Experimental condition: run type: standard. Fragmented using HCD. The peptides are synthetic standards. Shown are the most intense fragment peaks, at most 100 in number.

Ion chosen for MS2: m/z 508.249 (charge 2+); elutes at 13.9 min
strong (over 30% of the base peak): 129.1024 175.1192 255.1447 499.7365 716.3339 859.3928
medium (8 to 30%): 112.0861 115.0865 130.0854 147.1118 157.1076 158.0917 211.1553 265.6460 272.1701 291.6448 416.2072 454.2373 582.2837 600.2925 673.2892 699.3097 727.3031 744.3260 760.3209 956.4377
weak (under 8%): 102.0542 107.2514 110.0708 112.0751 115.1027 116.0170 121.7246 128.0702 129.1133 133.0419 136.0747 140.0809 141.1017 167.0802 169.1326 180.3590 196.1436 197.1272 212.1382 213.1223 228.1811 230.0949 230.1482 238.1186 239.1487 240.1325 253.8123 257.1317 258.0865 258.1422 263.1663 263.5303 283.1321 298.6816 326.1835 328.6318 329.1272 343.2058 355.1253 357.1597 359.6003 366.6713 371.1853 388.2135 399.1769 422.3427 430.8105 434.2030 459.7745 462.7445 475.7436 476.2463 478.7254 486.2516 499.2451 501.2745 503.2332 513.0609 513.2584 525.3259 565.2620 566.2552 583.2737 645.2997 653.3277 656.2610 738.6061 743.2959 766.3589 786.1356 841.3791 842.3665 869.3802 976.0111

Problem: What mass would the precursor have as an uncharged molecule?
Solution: 1014.483 Da, obtained as 2 × (m/z − 1.00728).

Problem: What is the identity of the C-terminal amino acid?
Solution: Arginine (R).

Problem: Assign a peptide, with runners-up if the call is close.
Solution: RVC[Carbamidomethyl]PC[Carbamidomethyl]APR (99%)

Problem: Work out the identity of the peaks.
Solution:
- 499.7365: parent-NH3^2+
- 716.3339: a6
- 255.1447: y2-NH3
- 859.3928: y7
- 175.1192: y1
- 744.3260: b6
- 760.3209: y6
- 600.2925: y5
- 416.2072: b3
- 673.2892: b5
- 112.0861: immonium R-NH3
- 272.1701: y2
- 727.3031: b6-NH3
- 158.0917: y1-NH3
- 157.1076: y1-H2O
- 239.1487: b2-NH3
- 329.1272: internal PC[Carbamidomethyl]A
- 842.3665: y7-NH3
- 326.1835: y3-NH3
- 399.1769: b3-NH3
- 513.2584: b4
- 841.3791: b7
- 656.2610: b5-NH3
- 133.0419: immonium C(cam)
- 743.2959: y6-NH3
- 257.1317: b4^2+
- 129.1133: a1
- 343.2058: y3
- 503.2332: y4
- 357.1597: internal VC[Carbamidomethyl]P
- 499.2451: parent-H2O^2+
- 228.1811: a2
- 583.2737: y5-NH3
- 328.6318: b5-NH3^2+
- 388.2135: a3